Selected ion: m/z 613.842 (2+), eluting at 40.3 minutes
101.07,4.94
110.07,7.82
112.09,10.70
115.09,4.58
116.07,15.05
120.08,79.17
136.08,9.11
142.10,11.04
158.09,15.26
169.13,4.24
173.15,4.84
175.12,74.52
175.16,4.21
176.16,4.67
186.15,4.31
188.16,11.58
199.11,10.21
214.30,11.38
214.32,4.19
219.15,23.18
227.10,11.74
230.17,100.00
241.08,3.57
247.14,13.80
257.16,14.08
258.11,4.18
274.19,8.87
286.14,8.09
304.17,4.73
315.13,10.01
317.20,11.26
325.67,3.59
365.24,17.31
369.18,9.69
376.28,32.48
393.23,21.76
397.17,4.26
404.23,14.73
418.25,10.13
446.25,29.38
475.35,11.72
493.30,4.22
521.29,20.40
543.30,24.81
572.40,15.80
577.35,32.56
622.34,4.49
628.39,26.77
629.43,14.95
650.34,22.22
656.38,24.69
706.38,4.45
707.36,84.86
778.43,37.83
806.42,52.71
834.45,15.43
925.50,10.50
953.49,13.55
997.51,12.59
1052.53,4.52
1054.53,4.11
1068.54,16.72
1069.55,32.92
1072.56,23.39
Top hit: [+229.1629]-YQEGVFVR (confidence 0.99)
Mods: a TMT 6/10/11-plex tag on the N-terminus; Theoretical neutral mass: 1225.6658 Da; Explained intensity: 63%; Bonds covered: 7 of 7; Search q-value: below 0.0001; Taxon: Mus musculus; Stretches of unproven order: none
What each peak is:
101.07  imm Q
112.09  imm R-NH3
120.08  imm F
136.08  imm Y
158.09  y1-NH3+
175.12  y1+
219.15  internal-VF-CO
230.17  tag ion
247.14  internal-VF
257.16  y2-NH3+
258.11  internal-QE
274.19  y2+
286.14  internal-EGV
304.17  internal-GVF
315.13  internal-QEG
365.24  a1+
393.23  b1+
404.23  y3-NH3+
493.30  a2+
521.29  b2+
577.35  y5+
622.34  a3+
650.34  b3+
706.38  y6+
707.36  b4+
778.43  a5+
806.42  b5+
834.45  y7+
925.50  a6+
953.49  b6+

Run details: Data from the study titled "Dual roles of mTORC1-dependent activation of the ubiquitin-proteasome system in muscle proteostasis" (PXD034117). The sample was prepared from Mus musculus. Gastrocnemius or tibialis anterior lysed in SDC, trypsin digested, TMT 10-plex labeled, high-pH fractionated into 12 fractions; nanoLC (EASY-nLC 1000, C18, 90 min gradient) on Q Exactive HF, HCD. Recorded for this sample: material: skeletal muscle. Enzymatic digestion was performed using trypsin. Instrument = Q Exactive HF.